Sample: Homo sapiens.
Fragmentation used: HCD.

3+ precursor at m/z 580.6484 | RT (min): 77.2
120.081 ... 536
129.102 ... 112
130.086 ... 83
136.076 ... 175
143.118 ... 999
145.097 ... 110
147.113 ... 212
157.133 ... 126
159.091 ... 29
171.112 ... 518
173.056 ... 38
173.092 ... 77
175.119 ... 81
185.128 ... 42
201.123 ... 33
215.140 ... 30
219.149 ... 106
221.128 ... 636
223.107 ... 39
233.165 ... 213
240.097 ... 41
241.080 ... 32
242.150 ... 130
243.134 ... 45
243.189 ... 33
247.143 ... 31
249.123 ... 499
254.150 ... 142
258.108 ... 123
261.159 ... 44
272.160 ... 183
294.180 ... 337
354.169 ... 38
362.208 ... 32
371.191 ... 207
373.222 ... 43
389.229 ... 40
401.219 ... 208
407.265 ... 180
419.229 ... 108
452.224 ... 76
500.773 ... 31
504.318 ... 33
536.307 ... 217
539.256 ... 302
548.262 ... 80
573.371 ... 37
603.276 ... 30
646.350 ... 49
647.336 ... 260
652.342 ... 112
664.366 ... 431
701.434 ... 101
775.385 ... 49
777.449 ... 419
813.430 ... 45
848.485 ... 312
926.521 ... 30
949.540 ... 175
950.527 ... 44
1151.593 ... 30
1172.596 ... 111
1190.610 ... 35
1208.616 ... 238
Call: AVTFIGN(deam)STAIQELFK (prob. 0.98)
Chemical formula: C80H126N18O25
Matched intensity: 84%
Source protein: Tubulin beta chain (TUBB, P07437)
Protein's organism: Homo sapiens
Precursor neutral mass: 1738.923 Da
Stretches of unproven order: A1-V2, N7-S8
Fragment assignments:
ion	m/z
F immonium	120.081
y1-H2O	129.102
y1-NH3	130.086
a2	143.118
TA-CO internal	145.097
y1	147.113
AI-CO internal	157.133
b2	171.112
GN(deam) internal	173.056
TA internal	173.092
AI internal	185.128
VT internal	201.123
EL-CO internal	215.140
TF-CO internal	221.128
FI-CO internal	233.165
QE-H2O internal	240.097
IQ internal	242.150
EL internal	243.134
TF internal	249.123
b3-H2O	254.150
QE internal	258.108
FI internal	261.159
b3	272.160
y2	294.180
TFI internal	362.208
IQE internal	371.191
y6^2	389.229
b4-H2O	401.219
y3	407.265
b4	419.229
y4	536.307
y5-H2O	646.350
y5-NH3	647.336
y12-H2O^2	652.342
y5	664.366
y6	777.449
y7	848.485
y8	949.540
y10	1151.593
y11-H2O	1190.610
y11	1208.616